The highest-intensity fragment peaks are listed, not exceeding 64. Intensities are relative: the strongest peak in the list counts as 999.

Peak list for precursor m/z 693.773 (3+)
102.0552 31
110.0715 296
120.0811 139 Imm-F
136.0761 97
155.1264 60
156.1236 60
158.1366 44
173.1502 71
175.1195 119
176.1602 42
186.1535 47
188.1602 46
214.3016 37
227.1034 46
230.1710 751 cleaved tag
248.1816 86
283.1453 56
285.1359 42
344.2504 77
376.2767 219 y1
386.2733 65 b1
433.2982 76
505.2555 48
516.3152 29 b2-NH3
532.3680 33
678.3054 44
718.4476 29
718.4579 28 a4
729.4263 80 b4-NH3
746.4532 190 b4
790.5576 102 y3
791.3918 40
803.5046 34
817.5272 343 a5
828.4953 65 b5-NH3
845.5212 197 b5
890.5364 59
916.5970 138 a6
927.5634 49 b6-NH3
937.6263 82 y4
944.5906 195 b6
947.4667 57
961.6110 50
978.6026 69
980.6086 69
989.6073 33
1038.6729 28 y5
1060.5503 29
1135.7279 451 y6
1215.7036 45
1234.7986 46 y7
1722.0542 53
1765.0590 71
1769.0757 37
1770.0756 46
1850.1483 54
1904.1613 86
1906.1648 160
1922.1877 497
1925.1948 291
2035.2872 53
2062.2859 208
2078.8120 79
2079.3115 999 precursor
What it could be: {"(tmt)-RFVNVVPTFGK(tmt)K(tmt)": "almost certain, 99%"}
Formula: C90[13C]12H166N21[15N]3O21
Calculated monoisotopic mass: 2078.2973 Da
Explained intensity: 54%
Bond coverage: 8 of 11
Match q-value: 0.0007
Protein's organism: Homo sapiens
Precursor neutral mass: 2078.297 Da
Stretches of unproven order: F2-N4, G10-K11

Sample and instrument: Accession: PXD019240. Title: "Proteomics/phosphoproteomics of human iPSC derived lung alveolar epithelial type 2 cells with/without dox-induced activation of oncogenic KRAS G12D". Sampled organism(s): Homo sapiens. The proteins had been digested by trypsin. Acquisition was done on Q Exactive HF-X. The peak lists were processed by MaxQuant, which moves fragments of known charge to their 1+ m/z.